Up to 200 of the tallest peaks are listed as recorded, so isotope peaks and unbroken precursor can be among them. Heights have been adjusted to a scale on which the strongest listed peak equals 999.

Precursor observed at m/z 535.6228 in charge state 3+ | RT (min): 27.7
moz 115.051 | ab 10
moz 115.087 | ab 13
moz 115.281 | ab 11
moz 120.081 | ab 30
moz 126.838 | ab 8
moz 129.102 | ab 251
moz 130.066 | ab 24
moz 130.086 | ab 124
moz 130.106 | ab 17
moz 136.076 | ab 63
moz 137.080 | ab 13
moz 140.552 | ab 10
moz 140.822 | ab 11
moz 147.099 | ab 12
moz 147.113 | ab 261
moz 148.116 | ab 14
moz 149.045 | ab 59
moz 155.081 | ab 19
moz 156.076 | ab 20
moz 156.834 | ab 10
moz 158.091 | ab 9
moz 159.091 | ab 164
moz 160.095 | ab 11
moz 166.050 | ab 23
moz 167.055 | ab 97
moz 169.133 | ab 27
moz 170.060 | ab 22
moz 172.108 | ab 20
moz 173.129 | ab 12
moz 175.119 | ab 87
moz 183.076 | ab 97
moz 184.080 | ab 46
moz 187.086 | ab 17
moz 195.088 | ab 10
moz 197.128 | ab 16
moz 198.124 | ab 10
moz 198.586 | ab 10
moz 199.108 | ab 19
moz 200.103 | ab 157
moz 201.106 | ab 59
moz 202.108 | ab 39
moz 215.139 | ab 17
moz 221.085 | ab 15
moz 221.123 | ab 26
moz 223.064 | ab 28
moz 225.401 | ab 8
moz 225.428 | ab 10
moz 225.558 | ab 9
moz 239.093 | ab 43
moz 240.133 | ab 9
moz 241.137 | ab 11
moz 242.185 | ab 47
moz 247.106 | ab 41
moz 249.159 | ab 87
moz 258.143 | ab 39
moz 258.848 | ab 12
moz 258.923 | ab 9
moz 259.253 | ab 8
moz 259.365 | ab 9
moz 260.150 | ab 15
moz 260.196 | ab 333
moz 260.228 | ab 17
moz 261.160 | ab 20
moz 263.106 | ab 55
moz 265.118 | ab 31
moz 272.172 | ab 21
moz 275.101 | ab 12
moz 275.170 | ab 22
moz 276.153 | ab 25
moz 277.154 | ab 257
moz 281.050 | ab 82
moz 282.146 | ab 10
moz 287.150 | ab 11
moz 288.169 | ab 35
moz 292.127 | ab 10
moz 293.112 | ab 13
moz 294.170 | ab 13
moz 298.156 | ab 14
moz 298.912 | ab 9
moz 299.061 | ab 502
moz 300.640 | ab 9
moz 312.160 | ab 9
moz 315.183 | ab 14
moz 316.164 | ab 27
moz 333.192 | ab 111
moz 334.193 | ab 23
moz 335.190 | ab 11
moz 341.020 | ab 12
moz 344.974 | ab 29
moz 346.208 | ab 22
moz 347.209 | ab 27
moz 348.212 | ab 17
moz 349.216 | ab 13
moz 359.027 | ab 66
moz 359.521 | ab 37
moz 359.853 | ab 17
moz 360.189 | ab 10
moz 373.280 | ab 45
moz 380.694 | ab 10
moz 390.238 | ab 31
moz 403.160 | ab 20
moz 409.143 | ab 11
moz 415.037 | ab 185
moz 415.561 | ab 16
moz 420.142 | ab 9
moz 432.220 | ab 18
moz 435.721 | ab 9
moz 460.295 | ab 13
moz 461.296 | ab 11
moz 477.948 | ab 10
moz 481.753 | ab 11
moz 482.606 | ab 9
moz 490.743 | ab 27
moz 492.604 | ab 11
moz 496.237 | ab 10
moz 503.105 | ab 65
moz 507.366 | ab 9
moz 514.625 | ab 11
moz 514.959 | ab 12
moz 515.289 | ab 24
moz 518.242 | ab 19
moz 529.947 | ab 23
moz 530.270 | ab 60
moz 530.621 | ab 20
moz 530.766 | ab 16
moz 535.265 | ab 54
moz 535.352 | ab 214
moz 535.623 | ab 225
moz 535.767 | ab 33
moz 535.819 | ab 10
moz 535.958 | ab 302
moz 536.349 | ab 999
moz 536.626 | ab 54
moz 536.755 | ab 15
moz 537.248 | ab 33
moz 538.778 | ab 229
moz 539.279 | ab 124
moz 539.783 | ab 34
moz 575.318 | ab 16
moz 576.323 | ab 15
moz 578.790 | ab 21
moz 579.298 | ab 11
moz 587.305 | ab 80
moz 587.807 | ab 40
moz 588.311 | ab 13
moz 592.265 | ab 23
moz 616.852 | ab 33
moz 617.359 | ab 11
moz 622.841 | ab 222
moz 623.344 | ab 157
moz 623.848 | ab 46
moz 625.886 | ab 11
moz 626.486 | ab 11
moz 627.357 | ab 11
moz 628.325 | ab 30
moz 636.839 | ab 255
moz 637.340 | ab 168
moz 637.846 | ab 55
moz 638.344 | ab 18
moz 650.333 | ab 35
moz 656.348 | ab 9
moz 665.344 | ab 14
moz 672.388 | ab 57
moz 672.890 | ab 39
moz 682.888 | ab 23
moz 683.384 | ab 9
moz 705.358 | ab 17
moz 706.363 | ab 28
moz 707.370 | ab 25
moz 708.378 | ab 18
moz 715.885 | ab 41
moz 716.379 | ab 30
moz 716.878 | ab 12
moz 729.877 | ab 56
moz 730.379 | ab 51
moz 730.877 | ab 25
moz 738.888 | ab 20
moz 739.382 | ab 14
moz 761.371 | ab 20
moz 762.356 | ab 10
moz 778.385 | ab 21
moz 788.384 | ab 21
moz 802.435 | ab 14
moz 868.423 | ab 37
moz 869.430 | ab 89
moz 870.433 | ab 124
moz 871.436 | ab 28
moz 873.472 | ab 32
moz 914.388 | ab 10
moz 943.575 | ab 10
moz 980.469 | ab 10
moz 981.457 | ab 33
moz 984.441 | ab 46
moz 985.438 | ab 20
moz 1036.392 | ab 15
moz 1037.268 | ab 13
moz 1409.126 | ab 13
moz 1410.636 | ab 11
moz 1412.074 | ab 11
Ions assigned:
mz,ion
147.113,y1
333.192,y2
656.348,y10^2+
294.170,b2
432.220,b6^2+
481.753,b7^2+
538.778,b8^2+
587.305,b9^2+
636.839,b10^2+
729.877,b11^2+
129.102,y1-H2O
130.086,y1-NH3
315.183,y2-H2O
316.164,y2-NH3
530.270,b8-NH3^2+
578.790,b9-NH3^2+
628.325,b10-NH3^2+
529.947,p-NH3^3+
535.623,p^3+
120.081,imm. F
159.091,imm. W
130.106,y1-H2O iso1
148.116,y1 iso1
160.095,imm. W iso1
334.193,y2 iso1
535.958,p^3+ iso1
539.279,b8^2+ iso1
539.783,b8^2+ iso2
587.807,b9^2+ iso1
588.311,b9^2+ iso2
637.340,b10^2+ iso1
637.846,b10^2+ iso2
638.344,b10^2+ iso3
730.379,b11^2+ iso1
730.877,b11^2+ iso2
Call: HRHRFEVNPVWK (confidence 99%)
Mass error: -1.1 ppm
Share of listed intensity explained: 30%
Backbone bonds with an ion: 7 of 11
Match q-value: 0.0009
Taxon: Homo sapiens

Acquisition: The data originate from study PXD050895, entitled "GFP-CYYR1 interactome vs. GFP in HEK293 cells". Material from Homo sapiens was analysed. Recorded for this sample: strain: HEK293; material: cell lysate; extract: GFP-Trap affinity pull-down. The sample was digested using trypsin. Instrument and fragmentation method: Q Exactive HF-X, HCD.